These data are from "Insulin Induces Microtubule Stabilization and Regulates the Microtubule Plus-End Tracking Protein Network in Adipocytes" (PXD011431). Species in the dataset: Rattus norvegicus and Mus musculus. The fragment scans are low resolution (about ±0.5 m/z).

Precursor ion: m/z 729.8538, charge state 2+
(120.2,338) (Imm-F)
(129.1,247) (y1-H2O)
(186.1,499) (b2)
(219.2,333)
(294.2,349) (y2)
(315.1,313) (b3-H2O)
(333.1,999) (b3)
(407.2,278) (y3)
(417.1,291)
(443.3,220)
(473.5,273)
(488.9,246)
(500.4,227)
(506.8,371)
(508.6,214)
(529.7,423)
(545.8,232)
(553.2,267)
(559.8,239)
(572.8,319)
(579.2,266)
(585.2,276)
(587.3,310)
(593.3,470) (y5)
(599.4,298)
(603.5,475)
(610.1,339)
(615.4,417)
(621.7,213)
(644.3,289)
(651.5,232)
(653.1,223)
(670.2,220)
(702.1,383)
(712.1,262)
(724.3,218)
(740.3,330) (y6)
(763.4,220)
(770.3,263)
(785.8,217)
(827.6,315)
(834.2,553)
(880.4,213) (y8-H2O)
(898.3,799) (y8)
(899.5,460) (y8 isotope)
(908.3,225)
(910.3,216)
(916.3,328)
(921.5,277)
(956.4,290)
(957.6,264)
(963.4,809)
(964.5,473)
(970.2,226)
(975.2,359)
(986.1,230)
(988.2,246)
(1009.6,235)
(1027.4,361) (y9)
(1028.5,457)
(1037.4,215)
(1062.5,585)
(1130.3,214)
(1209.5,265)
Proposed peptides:
  NAFVEASM(ox)SVIM(ox)K - 99%
Formula: C62H103N15O21S2
Bonds covered: 8 of 12